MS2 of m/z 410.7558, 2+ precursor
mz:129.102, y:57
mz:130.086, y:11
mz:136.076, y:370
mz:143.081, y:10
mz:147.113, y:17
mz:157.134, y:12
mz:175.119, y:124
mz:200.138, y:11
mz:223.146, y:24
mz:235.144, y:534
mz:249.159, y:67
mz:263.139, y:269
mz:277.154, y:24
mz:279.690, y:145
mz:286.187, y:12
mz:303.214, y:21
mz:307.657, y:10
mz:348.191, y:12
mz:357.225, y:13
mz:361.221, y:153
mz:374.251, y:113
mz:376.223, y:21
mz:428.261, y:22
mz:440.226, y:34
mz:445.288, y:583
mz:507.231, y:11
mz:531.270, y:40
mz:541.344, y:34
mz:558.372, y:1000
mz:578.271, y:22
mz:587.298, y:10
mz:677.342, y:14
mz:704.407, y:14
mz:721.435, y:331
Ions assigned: 136.076 (immonium Y) | 143.081 (internal-AA) | 175.119 (y1) | 200.138 (internal-AK) | 223.146 (y4(2+)) | 235.144 (a2) | 249.159 (internal-YI-CO) | 263.139 (b2) | 277.154 (internal-YI) | 279.690 (y5(2+)) | 286.187 (y2-NH3) | 303.214 (y2) | 348.191 (internal-YIA) | 357.225 (y3-NH3) | 361.221 (y6(2+)) | 374.251 (y3) | 376.223 (b3) | 428.261 (y4-NH3) | 445.288 (y4) | 541.344 (y5-NH3) | 558.372 (y5) | 704.407 (y6-NH3) | 721.435 (y6)
Putative peptide: VYIAAKR 99%
Modified residues: none | Chemical formula: C38H65N11O9 | Precursor mass error: +0.5 ppm | Bonds covered: 6 of 6 | Source protein: DNA-directed RNA polymerase subunit beta (rpoB, B2UQY2) | Location: 1022-1028 | Protein's organism: Akkermansia muciniphila | Precursor neutral mass: 819.497 Da

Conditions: Sample from Akkermansia muciniphila ATCC BAA-835. Sample conditions: strain: MucT (ATCC BAA-835); material: cells; medium: basal medium; treatment: vehicle control; time: 12 h. The proteins had been digested by trypsin. The spectra come from Orbitrap Exploris 480, and fragmentation was by HCD.